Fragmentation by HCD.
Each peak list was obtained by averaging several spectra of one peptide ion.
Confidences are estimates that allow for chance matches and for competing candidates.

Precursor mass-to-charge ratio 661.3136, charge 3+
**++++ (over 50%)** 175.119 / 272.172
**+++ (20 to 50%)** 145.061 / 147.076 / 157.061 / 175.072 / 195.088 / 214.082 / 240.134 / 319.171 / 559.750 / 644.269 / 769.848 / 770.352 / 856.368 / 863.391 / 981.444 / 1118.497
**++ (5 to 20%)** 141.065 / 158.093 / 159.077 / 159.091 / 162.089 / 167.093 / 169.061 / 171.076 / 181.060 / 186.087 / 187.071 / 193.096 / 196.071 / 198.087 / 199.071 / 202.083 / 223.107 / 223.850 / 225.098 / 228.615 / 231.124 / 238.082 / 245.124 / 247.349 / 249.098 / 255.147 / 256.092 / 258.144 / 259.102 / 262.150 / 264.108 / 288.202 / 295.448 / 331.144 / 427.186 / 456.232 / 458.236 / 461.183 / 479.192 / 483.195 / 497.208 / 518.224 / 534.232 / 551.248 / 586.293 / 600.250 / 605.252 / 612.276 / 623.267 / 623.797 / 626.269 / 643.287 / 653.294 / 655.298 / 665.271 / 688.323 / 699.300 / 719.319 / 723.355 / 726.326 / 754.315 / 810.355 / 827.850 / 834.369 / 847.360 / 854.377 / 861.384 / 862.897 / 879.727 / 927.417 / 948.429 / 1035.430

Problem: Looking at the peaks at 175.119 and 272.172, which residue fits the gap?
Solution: Here the gap is 97.053, a match for proline (P) with its residue mass of 97.053.

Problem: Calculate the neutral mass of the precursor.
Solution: The calculation (m/z − 1.00728) × 3 returns 1980.919 Da.

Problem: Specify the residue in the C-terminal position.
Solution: Arginine (R).

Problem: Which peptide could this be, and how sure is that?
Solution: KEWYEKHGNSHQGEPR (high, 99%)

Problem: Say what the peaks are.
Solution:
158.093: y_1-NH3
159.091: imm(W)
175.119: y_1
240.134: b_2-H2O
255.147: y_2-NH3
258.144: b_2
259.102: internal GNS
272.172: y_2
427.186: b_3-NH3
458.236: y_4
461.183: internal EWY-H2O
479.192: internal EWY
551.248: y_10-NH3²⁺
559.750: y_10²⁺
586.293: y_5
623.797: y_11²⁺
655.298: precursor-H2O³⁺
688.323: y_12²⁺
723.355: y_6
769.848: y_13²⁺
770.352: y_13²⁺+i
847.360: b_14-NH3²⁺
854.377: y_14-NH3²⁺
862.897: y_14²⁺
863.391: y_14²⁺+i
927.417: y_15²⁺
981.444: y_9
1118.497: y_10

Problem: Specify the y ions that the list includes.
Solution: y1, y2, y4, y5, y6, y9, y10, y11, y12, y13, y14 and y15.

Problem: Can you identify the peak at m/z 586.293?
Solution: For m/z 586.293, the assignment is y_5: the last 5 residues (QGEPR), charge 1+.

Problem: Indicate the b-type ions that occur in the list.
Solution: b2.

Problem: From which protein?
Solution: Keratin, type I cytoskeletal 10 (KRT10, P13645), residues 179 to 194.